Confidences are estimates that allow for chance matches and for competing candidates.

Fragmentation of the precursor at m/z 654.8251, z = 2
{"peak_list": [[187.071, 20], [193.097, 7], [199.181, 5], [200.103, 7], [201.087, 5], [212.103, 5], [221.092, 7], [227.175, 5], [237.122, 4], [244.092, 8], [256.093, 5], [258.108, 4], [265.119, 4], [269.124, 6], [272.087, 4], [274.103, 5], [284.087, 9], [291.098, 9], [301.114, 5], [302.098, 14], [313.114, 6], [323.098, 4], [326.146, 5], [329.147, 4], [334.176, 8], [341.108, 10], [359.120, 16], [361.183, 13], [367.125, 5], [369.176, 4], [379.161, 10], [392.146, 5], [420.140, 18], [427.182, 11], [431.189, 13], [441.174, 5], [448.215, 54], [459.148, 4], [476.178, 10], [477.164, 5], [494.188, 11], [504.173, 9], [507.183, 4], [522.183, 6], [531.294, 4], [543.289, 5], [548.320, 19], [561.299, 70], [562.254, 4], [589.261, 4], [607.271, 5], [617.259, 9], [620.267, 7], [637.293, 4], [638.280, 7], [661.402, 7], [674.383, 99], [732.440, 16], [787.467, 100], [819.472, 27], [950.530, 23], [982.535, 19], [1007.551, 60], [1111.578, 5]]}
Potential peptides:
1. DGEGYLLISGER 0.99
Calculated mass: 1307.6357 Da
Precursor mass error: -0.1 ppm
Intensity explained: 68%
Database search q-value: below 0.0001
Protein: Partitioning protein, ParB family (CT1851, Q8KBD7)
Protein's organism: Chlorobaculum tepidum
Residues the ladder does not order: D1-E3, G10-R12
Fragment assignments: 187.071 internal-GE, 193.097 internal-GY-CO, 199.181 internal-LL-CO, 221.092 internal-GY, 227.175 internal-LL, 244.092 internal-GEG, 274.103 a3, 284.087 b3-H2O, 302.098 b3, 334.176 internal-GYL, 341.108 b4-H2O, 359.120 b4, 361.183 y3, 431.189 y4-NH3, 448.215 y4, 494.188 a5, 504.173 b5-H2O, 522.183 b5, 543.289 y5-H2O, 561.299 y5, 617.259 b6-H2O, 674.383 y6, 787.467 y7, 950.530 y8, 1007.551 y9

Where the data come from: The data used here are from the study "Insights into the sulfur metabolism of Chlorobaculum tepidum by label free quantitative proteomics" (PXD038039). The biological source of the sample is Chlorobaculum tepidum TLS. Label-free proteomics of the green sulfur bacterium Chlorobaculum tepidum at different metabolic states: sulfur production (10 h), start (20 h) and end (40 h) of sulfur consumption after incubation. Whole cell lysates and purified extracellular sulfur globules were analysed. Enzymatic digestion was performed using trypsin. Fragmentation method: HCD.